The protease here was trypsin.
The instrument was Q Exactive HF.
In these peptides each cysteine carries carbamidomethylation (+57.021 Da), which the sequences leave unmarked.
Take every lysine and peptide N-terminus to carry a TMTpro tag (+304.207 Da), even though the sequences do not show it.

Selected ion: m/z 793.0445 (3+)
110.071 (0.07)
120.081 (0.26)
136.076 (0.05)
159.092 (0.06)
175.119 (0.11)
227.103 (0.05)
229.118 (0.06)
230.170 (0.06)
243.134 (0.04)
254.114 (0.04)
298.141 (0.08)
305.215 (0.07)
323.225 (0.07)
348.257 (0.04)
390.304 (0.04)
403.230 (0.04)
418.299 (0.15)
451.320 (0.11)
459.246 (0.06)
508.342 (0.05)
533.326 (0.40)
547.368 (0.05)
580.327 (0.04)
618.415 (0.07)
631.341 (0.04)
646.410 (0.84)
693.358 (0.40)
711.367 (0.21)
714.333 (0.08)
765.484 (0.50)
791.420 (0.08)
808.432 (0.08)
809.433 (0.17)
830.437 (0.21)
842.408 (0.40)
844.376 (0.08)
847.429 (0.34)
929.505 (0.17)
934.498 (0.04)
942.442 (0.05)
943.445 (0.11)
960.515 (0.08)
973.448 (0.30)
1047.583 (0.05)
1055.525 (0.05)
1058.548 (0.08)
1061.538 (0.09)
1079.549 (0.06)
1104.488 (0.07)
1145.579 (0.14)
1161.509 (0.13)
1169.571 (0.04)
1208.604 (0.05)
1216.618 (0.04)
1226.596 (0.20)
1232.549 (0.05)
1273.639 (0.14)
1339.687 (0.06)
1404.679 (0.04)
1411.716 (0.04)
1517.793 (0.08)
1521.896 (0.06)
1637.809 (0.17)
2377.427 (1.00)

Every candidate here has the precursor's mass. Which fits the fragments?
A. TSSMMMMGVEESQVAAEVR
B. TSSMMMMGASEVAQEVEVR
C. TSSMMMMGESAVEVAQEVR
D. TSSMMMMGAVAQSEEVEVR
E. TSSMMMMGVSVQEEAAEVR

Candidate B: TSSMMMMGASEVAQEVEVR. The number of matched b and y ions is 11 for A, 17 for B, 13 for C, 15 for D and 11 for E.

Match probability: 0.99
Peak annotations:
175.119 y1
403.230 y3
631.341 y5
830.437 y7
929.505 y8
1058.548 y9
1145.579 y10
1216.618 y11
1273.639 y12
1404.679 y13
580.327 b3
711.367 b4
842.408 b5
973.448 b6
1104.488 b7
1161.509 b8
1232.549 b9
693.358 b4-H2O
305.215 cleaved tag